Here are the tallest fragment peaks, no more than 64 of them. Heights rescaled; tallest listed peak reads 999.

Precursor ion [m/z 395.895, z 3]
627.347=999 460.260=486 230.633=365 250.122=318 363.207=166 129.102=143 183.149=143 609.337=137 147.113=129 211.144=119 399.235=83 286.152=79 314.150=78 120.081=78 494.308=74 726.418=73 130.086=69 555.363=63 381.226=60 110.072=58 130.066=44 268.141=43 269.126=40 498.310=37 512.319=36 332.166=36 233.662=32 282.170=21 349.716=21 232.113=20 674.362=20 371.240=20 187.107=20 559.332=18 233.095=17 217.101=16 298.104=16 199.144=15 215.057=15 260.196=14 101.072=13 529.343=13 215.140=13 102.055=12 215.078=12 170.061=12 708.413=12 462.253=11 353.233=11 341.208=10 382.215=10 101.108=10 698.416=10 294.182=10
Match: ERILDVPLCK, almost certain, 99%
Mods: none
Formula: C52H92N14O15S
Explained intensity: 85%
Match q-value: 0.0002
Organism: Mus musculus
Residues the ladder does not order: E1-R2
Fragment annotation: y1 147.113; y2 250.122; y3 363.207; y4 460.260; y4++ 230.633; y5 559.332; y6 674.362; b2 286.152; b3 399.235; b4 512.319; b5 627.347; b6 726.418; y1-H2O 129.102; y1-NH3 130.086; y2-H2O 232.113; y2-NH3 233.095; b2-H2O 268.141; b2-NH3 269.126; b3-H2O 381.226; b4-H2O 494.308; b5-H2O 609.337; a1 102.055; a3 371.240; a6 698.416; int(PL-CO) 183.149; int(PL) 211.144; int(LC) 217.101; imm. K 101.108

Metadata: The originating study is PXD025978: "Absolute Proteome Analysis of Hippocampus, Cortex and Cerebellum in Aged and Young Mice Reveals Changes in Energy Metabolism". Organism: Mus musculus. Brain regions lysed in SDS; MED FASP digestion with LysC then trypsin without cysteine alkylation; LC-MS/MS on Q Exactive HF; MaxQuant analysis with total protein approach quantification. Sample details: strain: C57BL/10J; extract: SDS lysate, MED FASP LysC and trypsin digest. The proteins underwent trypsin digestion. MS instrument: Q Exactive HF | fragmentation: HCD.